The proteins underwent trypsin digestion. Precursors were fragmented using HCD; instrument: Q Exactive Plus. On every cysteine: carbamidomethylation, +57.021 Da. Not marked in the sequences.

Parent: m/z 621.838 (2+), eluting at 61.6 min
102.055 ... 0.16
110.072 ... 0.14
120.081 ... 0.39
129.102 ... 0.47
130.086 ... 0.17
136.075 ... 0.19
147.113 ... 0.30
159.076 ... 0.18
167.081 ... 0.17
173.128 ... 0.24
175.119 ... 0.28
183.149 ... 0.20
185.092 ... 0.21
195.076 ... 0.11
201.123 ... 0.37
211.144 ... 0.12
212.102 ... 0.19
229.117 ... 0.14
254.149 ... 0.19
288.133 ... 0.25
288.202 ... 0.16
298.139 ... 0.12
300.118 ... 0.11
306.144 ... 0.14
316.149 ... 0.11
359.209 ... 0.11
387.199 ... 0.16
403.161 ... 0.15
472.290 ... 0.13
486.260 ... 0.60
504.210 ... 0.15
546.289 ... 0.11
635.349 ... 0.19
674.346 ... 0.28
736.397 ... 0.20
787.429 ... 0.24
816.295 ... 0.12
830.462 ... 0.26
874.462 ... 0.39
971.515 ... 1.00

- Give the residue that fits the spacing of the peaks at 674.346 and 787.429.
  The separation is 113.083, consistent with leucine or isoleucine (L/I) at residue mass 113.084.

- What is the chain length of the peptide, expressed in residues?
  A total of 11 residues.

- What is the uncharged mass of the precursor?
  Evaluating 2 × (m/z − 1.00728) gives 1241.661 Da.

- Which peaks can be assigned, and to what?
  175.119 [y1 +R], 288.202 [y2 +L], 546.289 [y4 +EE], 674.346 [y5 +Q], 787.429 [y6 +I], 874.462 [y7 +S], 971.515 [y8 +P], 486.260 [y8^2+], 159.076 [b2 +AS], 254.149 [b3-18], 102.055 [E immonium]

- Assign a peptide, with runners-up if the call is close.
  ASLPSIQEELR
Certainty: 0.99